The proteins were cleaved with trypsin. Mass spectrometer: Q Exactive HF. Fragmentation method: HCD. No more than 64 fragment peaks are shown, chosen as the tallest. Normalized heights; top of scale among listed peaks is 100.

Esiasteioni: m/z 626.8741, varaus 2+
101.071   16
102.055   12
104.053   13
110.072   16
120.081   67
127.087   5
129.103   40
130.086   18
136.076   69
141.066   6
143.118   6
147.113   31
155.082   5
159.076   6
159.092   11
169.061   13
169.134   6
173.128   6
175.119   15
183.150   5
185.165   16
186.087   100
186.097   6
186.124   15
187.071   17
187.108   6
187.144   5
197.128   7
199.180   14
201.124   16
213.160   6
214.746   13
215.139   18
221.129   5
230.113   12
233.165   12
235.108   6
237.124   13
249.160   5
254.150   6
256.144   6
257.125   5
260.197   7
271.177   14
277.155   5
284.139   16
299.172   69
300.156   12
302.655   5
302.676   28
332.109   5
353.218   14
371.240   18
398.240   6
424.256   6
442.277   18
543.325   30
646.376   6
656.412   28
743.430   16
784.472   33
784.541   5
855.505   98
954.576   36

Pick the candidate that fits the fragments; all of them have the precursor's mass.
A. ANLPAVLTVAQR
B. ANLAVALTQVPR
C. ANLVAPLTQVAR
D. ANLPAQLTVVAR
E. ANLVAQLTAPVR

Answer: E, ANLVAQLTAPVR. Count of matched b and y ions: 4 for A, 7 for B, 7 for C, 4 for D and 11 for E.

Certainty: 99%
Annotated peaks:
101.071  Q immonium
169.061  b2-NH3
169.134  int PV-CO
175.119  y1
185.165  int LV-CO
186.087  b2
187.144  int LT-CO
197.128  int PV
213.160  int LV
215.139  int LT
271.177  a3
299.172  b3
371.240  y3
398.240  b4
442.277  y4
543.325  y5
656.412  y6
784.472  y7
855.505  y8
954.576  y9